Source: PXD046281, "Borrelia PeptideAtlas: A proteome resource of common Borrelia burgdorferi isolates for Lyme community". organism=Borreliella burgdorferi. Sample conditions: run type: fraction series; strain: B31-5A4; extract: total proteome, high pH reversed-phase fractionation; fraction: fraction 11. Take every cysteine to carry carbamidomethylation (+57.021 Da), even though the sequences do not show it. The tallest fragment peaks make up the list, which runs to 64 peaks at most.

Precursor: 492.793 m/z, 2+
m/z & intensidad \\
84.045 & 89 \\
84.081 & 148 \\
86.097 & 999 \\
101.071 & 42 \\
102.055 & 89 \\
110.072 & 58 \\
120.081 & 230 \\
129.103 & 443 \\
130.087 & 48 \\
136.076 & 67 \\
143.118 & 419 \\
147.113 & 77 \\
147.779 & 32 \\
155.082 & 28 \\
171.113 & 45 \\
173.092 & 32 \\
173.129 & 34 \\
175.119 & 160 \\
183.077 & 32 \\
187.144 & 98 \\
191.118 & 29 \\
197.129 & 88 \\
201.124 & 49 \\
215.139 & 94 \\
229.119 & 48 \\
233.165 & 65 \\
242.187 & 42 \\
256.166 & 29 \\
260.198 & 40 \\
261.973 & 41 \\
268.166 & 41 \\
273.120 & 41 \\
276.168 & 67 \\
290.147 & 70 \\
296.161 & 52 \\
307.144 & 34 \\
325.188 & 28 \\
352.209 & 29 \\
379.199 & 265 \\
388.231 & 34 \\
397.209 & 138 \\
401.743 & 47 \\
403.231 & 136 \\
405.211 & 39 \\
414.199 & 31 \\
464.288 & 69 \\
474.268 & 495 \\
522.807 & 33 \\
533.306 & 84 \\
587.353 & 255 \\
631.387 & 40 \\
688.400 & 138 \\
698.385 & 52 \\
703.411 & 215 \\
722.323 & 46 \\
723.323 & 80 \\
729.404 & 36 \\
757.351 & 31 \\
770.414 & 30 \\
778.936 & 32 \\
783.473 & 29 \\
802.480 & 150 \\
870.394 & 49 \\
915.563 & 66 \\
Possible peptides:
* [Acetyl]-ELIIADIR (confidence 0.80)
* [Acetyl]-ELIIAIDR (confidence 0.10)
Neutral mass: 983.571 Da
Interpreted peaks (top candidate): immonium E-H2O (84.045), immonium L/I (86.097), immonium E (102.055), y(1) (175.119), y(4)-NH3(2+) (229.119), y(3) (403.231), y(4) (474.268), y(5) (587.353)